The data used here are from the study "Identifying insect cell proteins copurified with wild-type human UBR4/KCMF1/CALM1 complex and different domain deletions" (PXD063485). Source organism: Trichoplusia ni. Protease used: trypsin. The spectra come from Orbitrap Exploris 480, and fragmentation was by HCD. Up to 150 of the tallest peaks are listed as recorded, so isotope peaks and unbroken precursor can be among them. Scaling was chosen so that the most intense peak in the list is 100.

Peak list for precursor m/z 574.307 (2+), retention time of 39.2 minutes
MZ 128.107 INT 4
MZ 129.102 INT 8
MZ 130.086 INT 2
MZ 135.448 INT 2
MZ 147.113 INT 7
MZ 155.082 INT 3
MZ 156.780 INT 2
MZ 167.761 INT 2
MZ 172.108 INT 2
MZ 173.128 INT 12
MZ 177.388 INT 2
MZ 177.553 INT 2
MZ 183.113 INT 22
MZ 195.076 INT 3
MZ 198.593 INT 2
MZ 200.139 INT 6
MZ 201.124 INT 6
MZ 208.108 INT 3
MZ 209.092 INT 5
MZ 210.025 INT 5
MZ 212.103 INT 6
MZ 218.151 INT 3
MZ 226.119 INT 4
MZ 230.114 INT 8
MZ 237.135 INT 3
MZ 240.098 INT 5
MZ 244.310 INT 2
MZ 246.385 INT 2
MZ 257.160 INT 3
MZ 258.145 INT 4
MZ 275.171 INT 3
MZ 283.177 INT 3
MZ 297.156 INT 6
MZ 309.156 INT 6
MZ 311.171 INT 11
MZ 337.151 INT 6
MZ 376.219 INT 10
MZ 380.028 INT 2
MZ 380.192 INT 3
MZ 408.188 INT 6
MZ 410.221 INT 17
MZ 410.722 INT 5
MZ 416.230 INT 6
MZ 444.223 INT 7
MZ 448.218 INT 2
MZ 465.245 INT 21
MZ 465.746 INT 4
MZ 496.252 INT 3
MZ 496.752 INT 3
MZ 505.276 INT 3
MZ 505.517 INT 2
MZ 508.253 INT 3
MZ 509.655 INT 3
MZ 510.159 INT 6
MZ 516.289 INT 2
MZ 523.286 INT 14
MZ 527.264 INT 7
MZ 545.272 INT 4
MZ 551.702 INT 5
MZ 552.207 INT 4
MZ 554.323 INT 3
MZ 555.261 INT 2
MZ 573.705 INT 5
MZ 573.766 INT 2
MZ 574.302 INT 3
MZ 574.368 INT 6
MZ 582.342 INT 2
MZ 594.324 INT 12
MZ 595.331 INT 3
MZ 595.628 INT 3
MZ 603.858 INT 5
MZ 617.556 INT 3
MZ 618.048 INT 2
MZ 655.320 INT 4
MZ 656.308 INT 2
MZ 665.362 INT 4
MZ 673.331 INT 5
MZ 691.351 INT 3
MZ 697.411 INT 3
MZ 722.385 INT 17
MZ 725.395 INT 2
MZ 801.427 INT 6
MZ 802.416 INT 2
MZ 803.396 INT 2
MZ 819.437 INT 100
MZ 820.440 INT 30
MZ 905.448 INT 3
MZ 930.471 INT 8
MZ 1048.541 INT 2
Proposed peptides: {"VTQPGAAFTQK": "secure"}
Formula: C51H82N14O16 | Share of listed intensity explained: 66% | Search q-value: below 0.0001 | Neutral mass: 1146.599 Da
Matched peaks:
129.102 → y(1)-H2O
130.086 → y(1)-NH3
147.113 → y(1)
155.082 → int. PG
173.128 → a(2)
183.113 → b(2)-H2O
201.124 → b(2)
212.103 → int. TQ-H2O
226.119 → int. QP
230.114 → int. TQ
257.160 → y(2)-H2O
258.145 → y(2)-NH3
275.171 → y(2)
297.156 → int. PGAA
311.171 → b(3)-H2O
376.219 → y(3)
410.221 → y(8)++
410.722 → y(8)++ 13C
444.223 → int. PGAAF
448.218 → int. AFTQ
465.245 → b(5)-H2O
505.276 → y(4)-H2O
523.286 → y(4)
545.272 → int. PGAAFT
594.324 → y(5)
595.331 → y(5) 13C
665.362 → y(6)
722.385 → y(7)
801.427 → y(8)-H2O
802.416 → y(8)-NH3
819.437 → y(8)
820.440 → y(8) 13C
930.471 → y(9)-NH3
1048.541 → y(10)